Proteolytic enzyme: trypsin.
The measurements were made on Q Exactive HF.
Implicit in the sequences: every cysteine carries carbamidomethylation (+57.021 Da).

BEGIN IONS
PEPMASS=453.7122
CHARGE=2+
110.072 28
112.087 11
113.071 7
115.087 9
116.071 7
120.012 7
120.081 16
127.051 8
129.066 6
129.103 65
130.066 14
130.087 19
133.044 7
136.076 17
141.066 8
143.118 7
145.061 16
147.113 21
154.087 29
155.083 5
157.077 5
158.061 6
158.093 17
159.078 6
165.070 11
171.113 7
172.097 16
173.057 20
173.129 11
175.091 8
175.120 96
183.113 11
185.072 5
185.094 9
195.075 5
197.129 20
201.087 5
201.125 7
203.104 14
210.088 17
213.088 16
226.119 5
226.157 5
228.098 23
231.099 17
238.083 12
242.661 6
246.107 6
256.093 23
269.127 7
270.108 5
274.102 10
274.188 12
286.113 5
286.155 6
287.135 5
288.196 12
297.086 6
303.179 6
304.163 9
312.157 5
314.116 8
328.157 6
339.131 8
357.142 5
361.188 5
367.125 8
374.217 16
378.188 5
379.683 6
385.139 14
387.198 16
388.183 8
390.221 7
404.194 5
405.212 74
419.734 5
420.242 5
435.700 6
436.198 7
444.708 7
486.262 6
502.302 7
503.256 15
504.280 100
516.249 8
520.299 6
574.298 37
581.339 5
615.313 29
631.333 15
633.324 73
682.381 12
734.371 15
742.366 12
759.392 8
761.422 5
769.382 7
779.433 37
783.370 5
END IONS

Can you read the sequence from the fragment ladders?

The precursor's neutral mass is 905.410 Da, given m/z 453.7122 and charge 2+.

y series read C-terminus first; origin at water plus a proton (19.018):
y1 175.120: +156.102 = R
y2 304.163: +129.043 = E
y3 405.212: +101.049 = T
y4 504.280: +99.068 = V
y5 633.324: +129.044 = E
y6 734.371: +101.047 = T
Remainder from the last y ion to MH+: 172.05 = possibly D + G

b series, reading in from the N-terminus, initial value a proton (1.007):
b2 173.057: +172.050 = possibly D + G
b3 274.102: +101.045 = T

These singly charged ions give only part of the sequence: <gap 172.050>TEVTER.

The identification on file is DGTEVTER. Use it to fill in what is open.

172.050: DG, 172.048 by calculation
Whole peptide: calculated 905.409 Da, measured 905.410.

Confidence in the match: 99%
Interpreted peaks: y4+ at 504.280, y1+ at 175.120, y3+ at 405.212, y5+ at 633.324, y5-H2O+ at 615.313, b3-H2O+ at 256.093, b2+ at 173.057, y1-NH3+ at 158.093, a2+ at 145.061, y3-H2O+ at 387.198, y6+ at 734.371, b4-H2O+ at 385.139, R-NH3 immonium at 112.087, b3+ at 274.102, y2+ at 304.163, y3-NH3+ at 388.183, prec-H2O++ at 444.708, a3+ at 246.107, y2-H2O+ at 286.155, y2-NH3+ at 287.135